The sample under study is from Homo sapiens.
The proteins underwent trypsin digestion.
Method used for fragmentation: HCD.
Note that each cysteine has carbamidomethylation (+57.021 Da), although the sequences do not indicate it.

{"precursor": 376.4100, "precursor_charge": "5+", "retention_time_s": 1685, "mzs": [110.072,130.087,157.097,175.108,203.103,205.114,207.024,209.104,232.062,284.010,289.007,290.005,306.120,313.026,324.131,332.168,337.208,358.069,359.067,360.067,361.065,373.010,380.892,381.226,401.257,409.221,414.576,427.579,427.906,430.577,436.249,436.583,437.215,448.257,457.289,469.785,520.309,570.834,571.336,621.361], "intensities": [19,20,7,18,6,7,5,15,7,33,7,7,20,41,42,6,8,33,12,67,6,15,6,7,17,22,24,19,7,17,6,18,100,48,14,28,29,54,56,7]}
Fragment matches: 337.208 [y6^2] | 401.257 [y7^2] | 469.785 [y8^2] | 520.309 [y9^2] | 570.834 [y10^2] | 380.892 [y10^3] | 621.361 [y11^2] | 414.576 [y11^3] | 448.257 [y12^3] | 209.104 [b2] | 324.131 [b3] | 437.215 [b4] | 306.120 [b3-H2O] | 409.221 [a4] | 373.010 [precursor-NH3^5] | 175.108 [internal TT-CO] | 203.103 [internal TT] | 110.072 [Imm-H] | 381.226 [y10^3 iso1] | 571.336 [y10^2 iso1]
Candidate sequences:
  HADIVTTTTHKTLRGAR (prob. 0.90)
Modified residues: none
Elemental formula: C79H136N28O25
Species: Homo sapiens
Measured neutral mass: 1877.014 Da
Residues whose order the peaks leave open: H1-A2, T12-R17